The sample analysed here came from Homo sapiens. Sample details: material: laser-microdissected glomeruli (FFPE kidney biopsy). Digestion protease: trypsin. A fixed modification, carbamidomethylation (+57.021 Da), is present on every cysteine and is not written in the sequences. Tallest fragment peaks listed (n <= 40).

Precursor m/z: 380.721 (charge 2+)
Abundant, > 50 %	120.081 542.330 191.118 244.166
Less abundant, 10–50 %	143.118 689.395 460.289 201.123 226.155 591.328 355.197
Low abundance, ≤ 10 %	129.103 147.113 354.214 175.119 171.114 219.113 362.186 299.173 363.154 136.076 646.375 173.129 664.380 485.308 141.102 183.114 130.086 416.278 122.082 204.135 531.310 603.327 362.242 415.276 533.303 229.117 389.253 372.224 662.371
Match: AFGLQPK
P(correct): 99%
Also possible: -
PTMs: none
Theoretical neutral mass: 759.4279 Da
Bond coverage: 6 of 6
Protein match: Dysferlin (DYSF, O75923)
Protein positions: 1587-1593
Species: Homo sapiens
Order not shown by the fragments: none
Marked peaks: 120.08 -> imm F | 542.33 -> y5 | 191.12 -> a2 | 244.17 -> y2 | 143.12 -> internal-GL-28 | 689.40 -> y6 | 226.16 -> y2-18 | 355.20 -> y3-17 | 129.10 -> y1-18 | 147.11 -> y1 | 354.21 -> y3-18 | 171.11 -> internal-GL | 219.11 -> b2 | 299.17 -> internal-GLQ | 485.31 -> y4 | 130.09 -> y1-17 | 372.22 -> y3